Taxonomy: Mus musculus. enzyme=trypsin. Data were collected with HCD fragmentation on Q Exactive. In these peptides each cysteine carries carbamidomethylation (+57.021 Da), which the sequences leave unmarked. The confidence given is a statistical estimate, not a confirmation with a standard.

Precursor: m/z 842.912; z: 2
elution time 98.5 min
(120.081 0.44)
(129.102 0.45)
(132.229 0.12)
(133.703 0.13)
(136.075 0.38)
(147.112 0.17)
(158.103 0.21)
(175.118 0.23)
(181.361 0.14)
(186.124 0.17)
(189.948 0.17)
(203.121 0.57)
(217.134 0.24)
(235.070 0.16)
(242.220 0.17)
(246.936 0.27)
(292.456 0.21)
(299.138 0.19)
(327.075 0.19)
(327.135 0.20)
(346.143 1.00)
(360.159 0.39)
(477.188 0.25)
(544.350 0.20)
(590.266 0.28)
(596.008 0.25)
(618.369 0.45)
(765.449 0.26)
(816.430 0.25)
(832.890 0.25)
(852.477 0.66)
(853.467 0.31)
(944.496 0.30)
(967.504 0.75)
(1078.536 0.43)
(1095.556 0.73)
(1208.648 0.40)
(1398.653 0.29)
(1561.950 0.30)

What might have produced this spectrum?
MVDMLQDSFPARFK
Conf.: high
Other possibilities: none

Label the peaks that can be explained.
y1: 147.112
y5: 618.369
y6: 765.449
y7: 852.477
y8: 967.504
y9: 1095.556
y10: 1208.648
b3: 346.143
b4: 477.188
b5: 590.266
y1-H2O: 129.102
y9-NH3: 1078.536
a2: 203.121
internal DML: 360.159
F immonium: 120.081

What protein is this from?
Retinaldehyde-binding protein 1 (Rlbp1, Q9Z275), residues 223 to 236.